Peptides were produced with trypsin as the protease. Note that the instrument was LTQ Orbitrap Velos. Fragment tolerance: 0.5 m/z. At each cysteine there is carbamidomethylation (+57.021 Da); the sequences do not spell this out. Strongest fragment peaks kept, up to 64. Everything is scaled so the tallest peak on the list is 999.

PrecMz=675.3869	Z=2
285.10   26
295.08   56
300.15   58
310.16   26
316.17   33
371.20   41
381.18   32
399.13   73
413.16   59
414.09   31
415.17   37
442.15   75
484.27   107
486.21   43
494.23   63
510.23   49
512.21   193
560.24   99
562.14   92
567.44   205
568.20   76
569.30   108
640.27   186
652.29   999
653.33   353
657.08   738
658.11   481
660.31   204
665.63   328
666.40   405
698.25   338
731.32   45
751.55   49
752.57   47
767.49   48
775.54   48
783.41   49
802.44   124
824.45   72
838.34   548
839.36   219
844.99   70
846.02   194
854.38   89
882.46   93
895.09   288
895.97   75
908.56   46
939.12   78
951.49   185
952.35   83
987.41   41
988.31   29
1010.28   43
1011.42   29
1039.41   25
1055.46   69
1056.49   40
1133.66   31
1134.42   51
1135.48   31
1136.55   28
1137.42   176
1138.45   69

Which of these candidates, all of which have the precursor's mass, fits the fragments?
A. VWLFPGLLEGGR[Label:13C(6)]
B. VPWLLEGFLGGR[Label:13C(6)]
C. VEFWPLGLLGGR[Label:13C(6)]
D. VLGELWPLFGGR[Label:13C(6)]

Final answer: D, VLGELWPLFGGR[Label:13C(6)].

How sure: 99%
Assignments: y3+ = 295.08 | a4+ = 371.20 | b4-H2O+ = 381.18 | b4+ = 399.13 | y4+ = 442.15 | a5+ = 484.27 | b5-H2O+ = 494.23 | b5+ = 512.21 | y10-H2O++ = 560.24 | y10++ = 569.30 | y6+ = 652.29 | y6+ M+1 = 653.33 | precursor-H2O++ = 666.40 | b6+ = 698.25 | y7+ = 838.34 | y7+ M+1 = 839.36 | b8+ = 908.56 | y8+ = 951.49 | y8+ M+1 = 952.35 | b9+ = 1055.46 | b9+ M+1 = 1056.49 | y10+ = 1137.42 | y10+ M+1 = 1138.45